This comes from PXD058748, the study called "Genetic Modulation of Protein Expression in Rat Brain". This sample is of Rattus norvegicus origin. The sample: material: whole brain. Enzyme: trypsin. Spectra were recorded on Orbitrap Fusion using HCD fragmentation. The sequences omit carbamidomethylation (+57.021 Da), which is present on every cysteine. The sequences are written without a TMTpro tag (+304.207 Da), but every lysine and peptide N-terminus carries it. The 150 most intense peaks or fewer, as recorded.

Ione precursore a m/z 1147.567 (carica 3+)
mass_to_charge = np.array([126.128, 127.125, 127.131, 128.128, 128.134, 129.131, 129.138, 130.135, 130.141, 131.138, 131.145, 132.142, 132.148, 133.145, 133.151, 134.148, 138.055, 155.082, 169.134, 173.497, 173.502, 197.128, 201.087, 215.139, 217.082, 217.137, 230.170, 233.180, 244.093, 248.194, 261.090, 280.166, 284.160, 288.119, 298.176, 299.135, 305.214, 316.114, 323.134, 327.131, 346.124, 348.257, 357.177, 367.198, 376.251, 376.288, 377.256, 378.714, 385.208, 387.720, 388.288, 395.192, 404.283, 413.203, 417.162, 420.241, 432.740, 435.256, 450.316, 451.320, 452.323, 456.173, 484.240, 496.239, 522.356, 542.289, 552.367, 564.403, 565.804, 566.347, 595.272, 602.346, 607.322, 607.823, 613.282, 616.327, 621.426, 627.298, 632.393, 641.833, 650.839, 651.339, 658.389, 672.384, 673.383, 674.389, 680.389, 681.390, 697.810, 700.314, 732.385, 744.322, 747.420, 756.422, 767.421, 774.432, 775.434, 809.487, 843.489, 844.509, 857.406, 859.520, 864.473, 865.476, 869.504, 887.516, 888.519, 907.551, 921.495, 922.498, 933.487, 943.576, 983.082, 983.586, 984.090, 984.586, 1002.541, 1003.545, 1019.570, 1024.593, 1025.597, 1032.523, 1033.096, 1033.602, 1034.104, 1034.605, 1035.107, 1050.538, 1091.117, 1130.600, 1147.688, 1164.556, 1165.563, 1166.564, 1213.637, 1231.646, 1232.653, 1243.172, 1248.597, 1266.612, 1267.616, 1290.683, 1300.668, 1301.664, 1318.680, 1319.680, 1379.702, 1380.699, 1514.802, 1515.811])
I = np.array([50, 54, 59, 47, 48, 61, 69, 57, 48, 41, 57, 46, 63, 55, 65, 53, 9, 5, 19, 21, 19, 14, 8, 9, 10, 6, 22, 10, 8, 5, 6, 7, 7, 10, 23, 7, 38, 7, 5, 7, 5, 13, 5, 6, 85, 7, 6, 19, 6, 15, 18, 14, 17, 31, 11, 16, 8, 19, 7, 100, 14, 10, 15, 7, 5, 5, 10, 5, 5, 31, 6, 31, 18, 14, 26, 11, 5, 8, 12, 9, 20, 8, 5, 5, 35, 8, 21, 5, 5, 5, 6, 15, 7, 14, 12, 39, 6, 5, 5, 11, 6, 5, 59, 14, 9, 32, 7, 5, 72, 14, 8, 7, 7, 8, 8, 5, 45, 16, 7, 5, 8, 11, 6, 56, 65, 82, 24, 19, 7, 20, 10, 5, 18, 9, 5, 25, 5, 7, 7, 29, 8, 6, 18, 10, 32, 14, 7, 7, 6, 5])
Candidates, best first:
1) APEATLDQTSPVTDAEMLTDEGPSNDK (firm, 99%)
Modified residues: only the fixed ones
Formula: C132[13C]14H236N32[15N]4O56S
Backbone bonds with an ion: 20 of 26
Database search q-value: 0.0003
Peaks accounted for: 126.128 [reporter], 127.125 [reporter], 127.131 [reporter], 128.128 [reporter], 128.134 [reporter], 129.131 [reporter], 129.138 [reporter], 130.135 [reporter], 130.141 [reporter], 131.138 [reporter], 131.145 [reporter], 132.142 [reporter], 132.148 [reporter], 133.145 [reporter], 133.151 [reporter], 134.148 [reporter], 155.082 [GP internal], 169.134 [PV-CO internal], 197.128 [PV internal], 201.087 [EA internal], 215.139 [TL internal], 217.082 [TD internal], 244.093 [DQ internal], 261.090 [EM internal], 280.166 [PVT-H2O internal], 284.160 [SPV internal], 288.119 [TDA internal], 298.176 [PVT internal], 299.135 [PSN internal], 305.214 [intact tag], 316.114 [DAE internal], 346.124 [TDE internal], 348.257 [a1], 357.177 [LDQ internal], 376.251 [b1], 377.256 [b1 isotope], 385.208 [TSPV internal], 413.203 [PVTD internal], 417.162 [TDAE internal], 432.740 [y5++], 451.320 [y1], 452.323 [y1 isotope], 484.240 [PVTDA internal], 566.347 [y2], 602.346 [b3], 613.282 [PVTDAE internal], 627.298 [PEATLD internal], 673.383 [b4], 674.389 [b4 isotope], 680.389 [y3], 681.390 [y3 isotope], 756.422 [b5-H2O], 767.421 [y4], 774.432 [b5], 775.434 [b5 isotope], 859.520 [a6], 864.473 [y5], 865.476 [y5 isotope], 869.504 [b6-H2O], 887.516 [b6], 888.519 [b6 isotope], 921.495 [y6], 922.498 [y6 isotope], 1002.541 [b7], 1003.545 [b7 isotope], 1032.523 [y7-H2O], 1050.538 [y7], 1130.600 [b8], 1165.563 [y8], 1166.564 [y8 isotope], 1213.637 [b9-H2O], 1231.646 [b9], 1232.653 [b9 isotope], 1248.597 [y9-H2O], 1266.612 [y9], 1267.616 [y9 isotope], 1290.683 [a10], 1300.668 [b10-H2O], 1301.664 [b10-H2O isotope], 1318.680 [b10], 1319.680 [b10 isotope], 1379.702 [y10], 1380.699 [y10 isotope], 1514.802 [b12], 1515.811 [b12 isotope]